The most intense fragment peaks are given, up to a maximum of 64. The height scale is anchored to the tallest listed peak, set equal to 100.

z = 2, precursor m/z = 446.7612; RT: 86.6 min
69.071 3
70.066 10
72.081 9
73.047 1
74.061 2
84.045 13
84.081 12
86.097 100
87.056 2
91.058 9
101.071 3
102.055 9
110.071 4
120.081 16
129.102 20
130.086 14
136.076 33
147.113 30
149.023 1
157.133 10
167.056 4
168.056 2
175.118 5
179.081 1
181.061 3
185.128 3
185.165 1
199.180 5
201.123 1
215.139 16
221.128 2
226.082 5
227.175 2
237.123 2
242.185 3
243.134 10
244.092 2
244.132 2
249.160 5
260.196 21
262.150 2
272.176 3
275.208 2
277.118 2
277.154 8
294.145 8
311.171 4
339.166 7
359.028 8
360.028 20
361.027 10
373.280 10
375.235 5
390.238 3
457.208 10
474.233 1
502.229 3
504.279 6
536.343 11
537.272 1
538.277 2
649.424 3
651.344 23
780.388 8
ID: ENLYIIK (likely, 75%) or ENIYLLK (unlikely, 20%)
I/L variants: identical fragment masses.
Peaks accounted for for the first candidate:
86.097  immonium L/I
136.076  immonium Y
147.113  y1
260.196  y2
129.102  y1-H2O
130.086  y1-NH3
84.045  immonium E-H2O
84.081  immonium K-NH3
536.343  y4
373.280  y3
102.055  a1
277.154  int LY
339.166  b3-H2O
226.082  b2-H2O
199.180  int II-CO
249.160  int LY-CO
649.424  y5
502.229  b4-H2O
242.185  y2-H2O
390.238  int LYI
87.056  immonium N
227.175  int II
244.092  b2
Probably mixed in: IEFEISR, 2+, precursor 447.24. Ions: y1 175.118, b2 243.134, y2 262.150, y3 375.235, y4 504.279, y5 651.344, y6 780.388

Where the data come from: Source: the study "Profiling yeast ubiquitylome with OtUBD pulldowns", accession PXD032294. The origin of the sample is Saccharomyces cerevisiae. Sample conditions: material: whole cell lysate, affinity pulldown eluate; medium: YPD; time: mid-exponential phase. Proteins were digested with trypsin. Instrument used: Q Exactive.